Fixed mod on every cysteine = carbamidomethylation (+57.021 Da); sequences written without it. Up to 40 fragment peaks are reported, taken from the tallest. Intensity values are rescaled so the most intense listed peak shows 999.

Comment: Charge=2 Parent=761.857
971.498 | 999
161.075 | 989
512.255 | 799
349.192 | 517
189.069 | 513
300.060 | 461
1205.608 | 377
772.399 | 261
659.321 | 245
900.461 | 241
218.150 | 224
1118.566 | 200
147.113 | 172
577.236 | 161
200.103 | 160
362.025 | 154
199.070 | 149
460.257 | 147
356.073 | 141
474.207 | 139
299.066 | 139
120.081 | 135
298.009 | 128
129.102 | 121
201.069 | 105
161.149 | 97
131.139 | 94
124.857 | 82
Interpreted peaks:
* 971.498 = y8
* 161.075 = a2
* 512.255 = y4
* 349.192 = y3
* 189.069 = b2
* 1205.608 = y10
* 772.399 = y6
* 659.321 = y5
* 900.461 = y7
* 218.150 = y2
* 1118.566 = y9
* 147.113 = y1
* 200.103 = internal-AQ
* 460.257 = internal-FAQL
* 120.081 = imm. F
* 129.102 = y1-H2O
Plausible peptides:
1) GMESFAQLFYMAK - 99%
Formula: C70H103N15O19S2
Calculated monoisotopic mass: 1521.6996 Da
Explained intensity: 77%
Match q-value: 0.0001
Taxon: Trichoplusia ni
Precursor neutral mass: 1521.699 Da
Stretches of unproven order: G1-M2

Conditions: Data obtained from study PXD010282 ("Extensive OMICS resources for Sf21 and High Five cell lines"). Species in the dataset: Spodoptera frugiperda and Trichoplusia ni. Sample details: strain: High Five; material: cells; extract: tryptic peptides, high pH reversed-phase prefractionated; method: MaxQuant Andromeda peak list, HCD FTMS. Proteolysis: trypsin. Fragments with a clear isotope pattern were recalculated as singly charged ions.